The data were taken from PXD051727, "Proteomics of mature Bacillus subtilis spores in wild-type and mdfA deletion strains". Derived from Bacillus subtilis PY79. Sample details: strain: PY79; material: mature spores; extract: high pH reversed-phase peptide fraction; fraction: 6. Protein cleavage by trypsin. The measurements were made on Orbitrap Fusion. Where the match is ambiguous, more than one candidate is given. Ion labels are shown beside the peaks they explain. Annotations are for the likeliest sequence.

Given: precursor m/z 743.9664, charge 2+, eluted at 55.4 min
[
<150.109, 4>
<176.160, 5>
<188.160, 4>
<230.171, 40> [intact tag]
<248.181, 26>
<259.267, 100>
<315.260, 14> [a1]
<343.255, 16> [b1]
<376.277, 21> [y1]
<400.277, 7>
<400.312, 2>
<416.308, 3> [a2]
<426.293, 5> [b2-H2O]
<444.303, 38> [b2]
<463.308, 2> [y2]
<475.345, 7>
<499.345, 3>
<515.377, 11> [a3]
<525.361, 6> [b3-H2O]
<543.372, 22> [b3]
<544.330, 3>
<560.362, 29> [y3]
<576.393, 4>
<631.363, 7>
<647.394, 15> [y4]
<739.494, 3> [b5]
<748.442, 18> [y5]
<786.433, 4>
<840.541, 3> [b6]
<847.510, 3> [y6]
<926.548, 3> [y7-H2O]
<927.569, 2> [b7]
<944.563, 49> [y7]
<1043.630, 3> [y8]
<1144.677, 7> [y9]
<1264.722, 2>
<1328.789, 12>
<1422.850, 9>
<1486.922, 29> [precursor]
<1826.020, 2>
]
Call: (tmt)-ITVPVTSPSK(tmt) - almost certain
Theoretical neutral mass: 1485.9172 Da
Mass error: +0.7 ppm
Backbone bonds with an ion: 9 of 9
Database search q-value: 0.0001
Source protein: CdaA regulatory protein CdaR (cdaR, O34659)
Species: Bacillus subtilis
Precursor neutral mass: 1485.918 Da
Stretches of unproven order: none